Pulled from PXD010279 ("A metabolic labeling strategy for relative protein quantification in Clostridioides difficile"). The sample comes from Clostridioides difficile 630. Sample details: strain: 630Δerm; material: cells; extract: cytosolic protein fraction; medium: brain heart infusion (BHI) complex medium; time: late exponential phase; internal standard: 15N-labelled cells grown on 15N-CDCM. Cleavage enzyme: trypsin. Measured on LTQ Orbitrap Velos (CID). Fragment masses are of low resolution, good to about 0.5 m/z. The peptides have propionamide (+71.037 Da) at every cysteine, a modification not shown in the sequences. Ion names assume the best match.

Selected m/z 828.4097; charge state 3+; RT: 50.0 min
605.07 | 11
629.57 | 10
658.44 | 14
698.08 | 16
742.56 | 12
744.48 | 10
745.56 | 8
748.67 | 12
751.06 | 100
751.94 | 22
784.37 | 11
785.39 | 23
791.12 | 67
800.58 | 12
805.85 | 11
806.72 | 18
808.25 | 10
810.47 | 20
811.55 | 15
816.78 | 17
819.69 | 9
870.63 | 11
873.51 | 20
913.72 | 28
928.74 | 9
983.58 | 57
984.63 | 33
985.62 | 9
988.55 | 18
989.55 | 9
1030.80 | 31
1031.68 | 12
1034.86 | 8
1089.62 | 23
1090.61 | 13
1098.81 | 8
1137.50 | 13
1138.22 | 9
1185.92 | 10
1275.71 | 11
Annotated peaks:
744.48 → y6
873.51 → y7 +E
988.55 → y8 +D
1089.62 → y9 +T
1275.71 → y11 +GE
751.06 → y13++ +PQ
800.58 → y14++ +V
913.72 → y16++ +PE
1030.80 → y18++ +PH
1185.92 → y21++ +PNV
791.12 → y21+++
658.44 → b6
983.58 → b9 +PEV
605.07 → b11++ +PQ
698.08 → b13++ +GE
748.67 → b14++ +T
805.85 → b15++ +D
870.63 → b16++ +E
1034.86 → b19++ +DNV
1098.81 → b20++ +Q
629.57 → y5 or y11-H2O++
984.63 → b9 13C
989.55 → y8 13C
1090.61 → y9 13C
Candidate sequences:
  IPNVPHPEVPQGETDEDNVQIR 99%
PTMs: none
Formula: C106H167N31O38
Share of listed intensity explained: 71%
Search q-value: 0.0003
Protein's organism: Clostridioides difficile
Observed mass: 2482.207 Da
Residues whose order the peaks leave open: P2-V4, P5-H6, P7-E8, P10-Q11, G12-E13, D17-V19, I21-R22